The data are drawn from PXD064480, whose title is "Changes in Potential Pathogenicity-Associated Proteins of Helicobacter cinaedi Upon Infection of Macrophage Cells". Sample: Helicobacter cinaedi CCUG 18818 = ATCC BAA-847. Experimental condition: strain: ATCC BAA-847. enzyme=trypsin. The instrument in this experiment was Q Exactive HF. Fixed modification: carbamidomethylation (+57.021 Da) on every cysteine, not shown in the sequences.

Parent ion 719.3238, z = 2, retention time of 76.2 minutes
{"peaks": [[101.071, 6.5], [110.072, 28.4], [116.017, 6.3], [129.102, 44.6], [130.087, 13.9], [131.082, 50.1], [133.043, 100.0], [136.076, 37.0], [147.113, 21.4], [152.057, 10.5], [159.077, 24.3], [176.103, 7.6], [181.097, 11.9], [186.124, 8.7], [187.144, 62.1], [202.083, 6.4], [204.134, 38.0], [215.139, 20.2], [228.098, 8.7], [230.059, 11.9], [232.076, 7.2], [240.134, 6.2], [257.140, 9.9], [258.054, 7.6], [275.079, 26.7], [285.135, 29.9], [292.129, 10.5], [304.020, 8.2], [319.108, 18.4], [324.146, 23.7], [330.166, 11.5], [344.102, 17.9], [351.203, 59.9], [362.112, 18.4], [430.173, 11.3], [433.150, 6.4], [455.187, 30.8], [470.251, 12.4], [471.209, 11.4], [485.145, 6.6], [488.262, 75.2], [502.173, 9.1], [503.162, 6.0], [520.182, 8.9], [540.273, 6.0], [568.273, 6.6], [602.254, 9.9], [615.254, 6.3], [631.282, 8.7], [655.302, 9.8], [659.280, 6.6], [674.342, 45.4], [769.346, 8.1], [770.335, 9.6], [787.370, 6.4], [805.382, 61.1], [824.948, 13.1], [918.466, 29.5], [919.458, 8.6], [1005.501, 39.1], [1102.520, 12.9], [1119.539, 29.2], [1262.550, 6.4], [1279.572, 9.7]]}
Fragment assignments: 147.113 [y1], 204.134 [y2], 351.203 [y3], 488.262 [y4], 674.342 [y5], 805.382 [y6], 918.466 [y7], 1005.501 [y8], 1119.539 [y9], 1279.572 [y10], 159.077 [b2], 319.108 [b3], 433.150 [b4], 520.182 [b5], 129.102 [y1-H2O], 130.087 [y1-NH3], 186.124 [y2-H2O], 470.251 [y4-H2O], 1102.520 [y9-NH3], 1262.550 [y10-NH3], 631.282 [y10-H2O 2+], 502.173 [b5-H2O], 615.254 [b6-H2O], 131.082 [a2], 202.083 [internal-NS], 232.076 [internal-AC], 257.140 [internal-HF-CO], 275.079 [internal-CN], 285.135 [internal-HF], 324.146 [internal-WH], 344.102 [internal-CNS-H2O], 362.112 [internal-CNS], 455.187 [internal-MWH], 568.273 [internal-IMWH], 602.254 [internal-MWHF], 110.072 [imm H], 133.043 [imm C(cam)]
Sequence: SACNSIMWHFGK
Assignment confidence: 0.99
Formula: C63H92N18O17S2
Calculated mass: 1436.6329 Da
Intensity explained: 74%